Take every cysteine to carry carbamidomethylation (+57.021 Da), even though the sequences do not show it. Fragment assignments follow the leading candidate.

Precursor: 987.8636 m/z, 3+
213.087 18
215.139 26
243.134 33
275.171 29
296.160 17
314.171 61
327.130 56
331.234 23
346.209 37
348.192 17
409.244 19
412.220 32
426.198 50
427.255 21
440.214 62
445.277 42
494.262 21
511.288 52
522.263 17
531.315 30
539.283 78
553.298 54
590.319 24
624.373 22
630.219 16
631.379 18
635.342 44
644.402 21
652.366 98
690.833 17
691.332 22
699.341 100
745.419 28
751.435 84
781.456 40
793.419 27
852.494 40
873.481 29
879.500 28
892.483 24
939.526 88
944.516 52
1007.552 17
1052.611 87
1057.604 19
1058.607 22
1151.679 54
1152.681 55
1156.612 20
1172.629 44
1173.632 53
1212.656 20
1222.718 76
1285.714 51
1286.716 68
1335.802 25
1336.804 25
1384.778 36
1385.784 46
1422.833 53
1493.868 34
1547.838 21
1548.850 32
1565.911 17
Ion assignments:
- internal LAE-H2O, 296.16
- internal LAE, 314.17
- internal PDN, 327.13
- y3, 331.23
- b4, 426.20
- internal PDNI, 440.21
- a5, 511.29
- y5, 531.32
- b5, 539.28
- internal PDNIL, 553.30
- a6, 624.37
- b6-NH3, 635.34
- y6, 644.40
- b6, 652.37
- b7, 751.44
- y7, 781.46
- y8, 852.49
- b8, 879.50
- y9, 939.53
- b9, 1007.55
- y10, 1052.61
- y11, 1151.68
- y11 13C, 1152.68
- y12, 1222.72
- y13, 1335.80
- y13 13C, 1336.80
- y14, 1422.83
- y15, 1493.87
Putative IDs:
1. VPDNILVQQENM(ox)AASLAVLSAHLAEAIK	almost certain
PTMs: oxidation on M12 | Theoretical neutral mass: 2960.5641 Da | Mass error: +1.6 ppm | Backbone bonds with an ion: 18 of 27 | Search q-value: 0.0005 | Source protein: Redox-sensing transcriptional repressor Rex (rex, A3DCI1)

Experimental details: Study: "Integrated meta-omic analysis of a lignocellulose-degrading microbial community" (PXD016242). Sample details: organism: SEM1b microbial consortium (Ruminiclostridium thermocellum, Coprothermobacter proteolyticus, Methanothermobacter thermautotrophicus and others); material: cells from culture; medium: spruce cellulose medium; time: 13 h. Protein digestion was performed with trypsin. Fragmentation by HCD; spectra measured on Q Exactive.